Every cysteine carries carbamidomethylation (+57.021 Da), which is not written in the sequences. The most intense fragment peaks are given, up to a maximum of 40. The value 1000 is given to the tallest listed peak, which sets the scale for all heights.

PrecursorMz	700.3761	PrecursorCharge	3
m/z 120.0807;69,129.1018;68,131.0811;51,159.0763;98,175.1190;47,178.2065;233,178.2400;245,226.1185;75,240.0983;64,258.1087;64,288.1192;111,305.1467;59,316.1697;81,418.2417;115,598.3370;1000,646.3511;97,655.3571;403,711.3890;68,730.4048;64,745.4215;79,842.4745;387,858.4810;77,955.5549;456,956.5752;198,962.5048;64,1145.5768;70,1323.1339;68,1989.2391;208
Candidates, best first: {"SAEQPQFDKLPLVLDDRK": 0.90}
Mods: none; Elemental formula: C93H151N25O30; Theoretical neutral mass: 2098.1059 Da; Precursor error: +0.3 ppm; Backbone bonds with an ion: 7 of 17; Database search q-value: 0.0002; Stretches of unproven order: S1-A2, P5-L10, P11-L12, L14-D15, D16-K18
Explained peaks:
m/z 418.2417: y3
m/z 646.3511: y5
m/z 745.4215: y6
m/z 955.5549: y8
m/z 842.4745: y14 2+
m/z 159.0763: b2
m/z 288.1192: b3
m/z 129.1018: y1-H2O
m/z 962.5048: y16-NH3 2+
m/z 131.0811: a2
m/z 120.0807: imm(F)

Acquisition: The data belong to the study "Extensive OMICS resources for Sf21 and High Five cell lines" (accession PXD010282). The study covers Spodoptera frugiperda and Trichoplusia ni. Sample details: strain: High Five; material: cells; extract: tryptic peptides, high pH reversed-phase prefractionated; method: MaxQuant Andromeda peak list, HCD FTMS. The enzyme used for digestion was trypsin. Fragments with a clear isotope pattern were recalculated as singly charged ions.